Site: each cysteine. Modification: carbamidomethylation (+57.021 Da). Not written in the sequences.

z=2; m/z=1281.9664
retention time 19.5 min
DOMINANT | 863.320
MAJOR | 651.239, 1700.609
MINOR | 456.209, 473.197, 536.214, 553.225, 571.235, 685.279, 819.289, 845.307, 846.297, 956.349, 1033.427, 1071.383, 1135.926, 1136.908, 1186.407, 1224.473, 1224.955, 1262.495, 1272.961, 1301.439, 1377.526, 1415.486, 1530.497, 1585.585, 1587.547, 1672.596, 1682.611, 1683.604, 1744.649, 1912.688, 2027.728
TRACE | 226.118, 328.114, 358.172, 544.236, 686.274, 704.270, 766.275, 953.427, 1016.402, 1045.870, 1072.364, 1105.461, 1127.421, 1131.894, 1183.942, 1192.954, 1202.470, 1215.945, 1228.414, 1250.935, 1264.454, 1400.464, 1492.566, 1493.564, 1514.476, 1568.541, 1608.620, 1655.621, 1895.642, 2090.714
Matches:
1. DGKGDACDHDDDNDGIPDDKDNC: 99%
Modifications: only the fixed ones
Formula: C96H143N31O48S2
Precursor mass error: +1.5 ppm
Matched intensity: 86%
Protein match: Thrombospondin-1 (THBS1, P07996)
Position in protein: 888-910
Protein's organism: Homo sapiens
Neutral mass: 2561.918 Da
Fragment matches:
ion	m/z
internal PDD	328.114
b4	358.172
internal PDDK	456.209
b5	473.197
y4	536.214
b6	544.236
internal PDDKD	571.235
y5	651.239
internal PDDKDN	685.279
b7	704.270
y6	766.275
b8	819.289
y7-H2O	845.307
y7-NH3	846.297
y7	863.320
b9	956.349
y9-NH3	1016.402
y9	1033.427
y18++	1045.870
b10	1071.383
b21-NH3++	1127.421
y20++	1131.894
b21++	1135.926
b22-H2O++	1183.942
b11	1186.407
b22++	1192.954
y22-NH3++	1215.945
y22++	1224.473
y11	1262.495
precursor-H2O++	1272.961
b12	1301.439
y12	1377.526
b13	1415.486
y13	1492.566
y13 isotope	1493.564
b14	1530.497
b15	1587.547
b16-H2O	1682.611
b16-NH3	1683.604
b16	1700.609
y15	1744.649
b18-NH3	1895.642
b18	1912.688
b19	2027.728
y18	2090.714

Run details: Sample source (organism): Homo sapiens. Recorded for this sample: material: peripheral blood mononuclear cell nuclear extract; treatment: none (nuclear proteome); extract: nuclear extract, FASP digest; method: label-free, SAX fractionation; fraction: SAX pH 3. The experiment used HCD for fragmentation.